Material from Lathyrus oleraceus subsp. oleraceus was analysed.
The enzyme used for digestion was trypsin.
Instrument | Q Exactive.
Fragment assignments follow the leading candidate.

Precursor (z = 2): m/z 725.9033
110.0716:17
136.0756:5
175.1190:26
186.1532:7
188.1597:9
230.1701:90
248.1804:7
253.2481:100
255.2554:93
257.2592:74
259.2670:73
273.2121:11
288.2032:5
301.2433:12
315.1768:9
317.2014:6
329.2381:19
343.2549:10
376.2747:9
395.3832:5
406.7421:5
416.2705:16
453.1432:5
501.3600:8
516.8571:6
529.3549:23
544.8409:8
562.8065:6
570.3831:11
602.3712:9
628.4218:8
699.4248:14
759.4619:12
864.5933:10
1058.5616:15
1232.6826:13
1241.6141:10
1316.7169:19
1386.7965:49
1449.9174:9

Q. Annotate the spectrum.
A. 175.1190 is y1 | 288.2032 is y2 | 329.2381 is b1 | 416.2705 is b2 | 529.3549 is b3 | 628.4218 is b4 | 759.4619 is b5 | 1058.5616 is y9-CH4SO | 301.2433 is a1 | 501.3600 is a3 | 230.1701 is tag ion

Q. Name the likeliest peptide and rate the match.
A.
1) (+229.16)-VSIVMEQM(+15.99)LR	95%

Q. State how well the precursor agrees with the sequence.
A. Error +2.3 ppm vs. calculated m/z 725.9016.

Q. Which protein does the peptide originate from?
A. Aldehyde dehydrogenase domain-containing protein (KIW84_041706, A0A9D5ASE6, Pisum sativum), residues 234 to 243.

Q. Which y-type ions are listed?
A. y1 and y2.

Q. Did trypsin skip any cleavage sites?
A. Count: 0.